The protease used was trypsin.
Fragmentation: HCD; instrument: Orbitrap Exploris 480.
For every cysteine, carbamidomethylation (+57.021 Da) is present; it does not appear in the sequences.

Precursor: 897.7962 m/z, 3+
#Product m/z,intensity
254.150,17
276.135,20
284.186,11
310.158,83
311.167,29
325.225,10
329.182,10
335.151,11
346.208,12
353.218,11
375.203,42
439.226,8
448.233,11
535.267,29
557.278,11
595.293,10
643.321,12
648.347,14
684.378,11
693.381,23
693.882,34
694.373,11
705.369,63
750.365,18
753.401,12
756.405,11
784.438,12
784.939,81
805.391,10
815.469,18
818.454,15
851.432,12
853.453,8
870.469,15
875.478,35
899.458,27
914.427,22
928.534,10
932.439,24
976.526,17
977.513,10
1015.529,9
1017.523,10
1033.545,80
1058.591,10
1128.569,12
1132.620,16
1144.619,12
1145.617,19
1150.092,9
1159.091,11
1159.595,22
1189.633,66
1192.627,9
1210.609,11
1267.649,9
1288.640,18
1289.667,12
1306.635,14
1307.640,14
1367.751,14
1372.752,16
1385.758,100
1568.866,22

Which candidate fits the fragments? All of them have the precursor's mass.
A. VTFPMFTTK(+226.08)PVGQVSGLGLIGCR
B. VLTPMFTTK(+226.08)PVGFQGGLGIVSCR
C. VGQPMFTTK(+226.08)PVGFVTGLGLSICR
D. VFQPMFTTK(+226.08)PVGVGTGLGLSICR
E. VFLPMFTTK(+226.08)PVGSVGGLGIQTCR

Best fit: D
b and y ions matched: 1 for A, 1 for B, 8 for C, 18 for D and 1 for E.

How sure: probable
Peak labels: 335.151 = y2+, 448.233 = y3+, 535.267 = y4+, 648.347 = y5+, 705.369 = y6+, 818.454 = y7+, 875.478 = y8+, 976.526 = y9+, 1033.545 = y10+, 1132.620 = y11+, 1189.633 = y12+, 1385.758 = y14+, 693.381 = y14++, 870.469 = y15++, 1159.091 = y20++, 375.203 = b3+, 750.365 = b6+, 1306.635 = b9+, 1015.529 = y10-H2O+, 1367.751 = y14-H2O+, 684.378 = y14-H2O++, 1150.092 = y20-H2O++, 254.150 = internal PVG, 276.135 = internal FQ, 329.182 = internal GTGL, 353.218 = internal PVGV, 557.278 = internal TTK(+226.08), 932.439 = internal PMFTTK(+226.08), 693.882 = y14++ isotope, 1159.595 = y20++ isotope, 1307.640 = b9+ isotope